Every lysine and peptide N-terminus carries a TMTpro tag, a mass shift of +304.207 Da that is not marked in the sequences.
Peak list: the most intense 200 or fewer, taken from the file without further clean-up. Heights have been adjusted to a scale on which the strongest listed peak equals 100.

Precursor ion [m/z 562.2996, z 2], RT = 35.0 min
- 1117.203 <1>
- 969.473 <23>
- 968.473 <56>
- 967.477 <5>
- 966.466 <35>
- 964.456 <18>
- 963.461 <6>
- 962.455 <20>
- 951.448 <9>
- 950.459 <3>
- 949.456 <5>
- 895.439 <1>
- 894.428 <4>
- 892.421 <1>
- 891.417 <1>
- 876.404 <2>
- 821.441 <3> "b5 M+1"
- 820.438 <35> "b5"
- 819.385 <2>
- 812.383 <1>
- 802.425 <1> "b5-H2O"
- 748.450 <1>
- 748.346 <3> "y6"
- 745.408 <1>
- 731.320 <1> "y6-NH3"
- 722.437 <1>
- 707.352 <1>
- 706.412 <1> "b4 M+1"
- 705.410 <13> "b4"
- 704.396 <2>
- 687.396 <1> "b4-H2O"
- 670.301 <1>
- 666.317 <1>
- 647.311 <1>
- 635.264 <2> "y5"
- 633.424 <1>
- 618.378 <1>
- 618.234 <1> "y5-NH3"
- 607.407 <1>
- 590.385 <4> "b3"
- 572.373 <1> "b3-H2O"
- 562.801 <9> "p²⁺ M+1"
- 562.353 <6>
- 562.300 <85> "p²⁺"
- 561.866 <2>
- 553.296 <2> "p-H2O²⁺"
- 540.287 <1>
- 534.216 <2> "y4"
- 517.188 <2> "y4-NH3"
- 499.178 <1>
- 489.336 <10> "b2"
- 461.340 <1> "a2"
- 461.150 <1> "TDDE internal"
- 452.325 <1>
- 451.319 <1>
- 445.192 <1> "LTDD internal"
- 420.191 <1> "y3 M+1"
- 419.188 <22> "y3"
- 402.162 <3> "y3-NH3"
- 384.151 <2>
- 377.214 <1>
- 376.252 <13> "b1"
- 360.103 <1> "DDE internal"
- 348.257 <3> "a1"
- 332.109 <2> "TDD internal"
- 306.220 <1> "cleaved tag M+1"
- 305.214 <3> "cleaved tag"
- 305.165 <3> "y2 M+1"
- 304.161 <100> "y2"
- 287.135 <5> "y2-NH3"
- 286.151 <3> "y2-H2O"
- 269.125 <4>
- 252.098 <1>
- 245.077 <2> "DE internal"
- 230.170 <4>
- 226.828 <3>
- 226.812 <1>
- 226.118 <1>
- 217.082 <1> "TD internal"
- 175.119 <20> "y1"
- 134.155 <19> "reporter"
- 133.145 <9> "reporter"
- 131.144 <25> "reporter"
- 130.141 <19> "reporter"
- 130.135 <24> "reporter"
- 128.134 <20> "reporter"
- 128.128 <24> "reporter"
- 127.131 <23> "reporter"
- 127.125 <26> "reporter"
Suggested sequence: ALTDDER
P(correct): 99%
PTMs: only the fixed ones
Error: +0.4 ppm
Backbone bonds with an ion: 6 of 6
Precursor neutral mass: 1122.585 Da
Order not shown by the fragments: none

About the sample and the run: Enzyme used for proteolysis: trypsin. MS instrument: Orbitrap Fusion Lumos.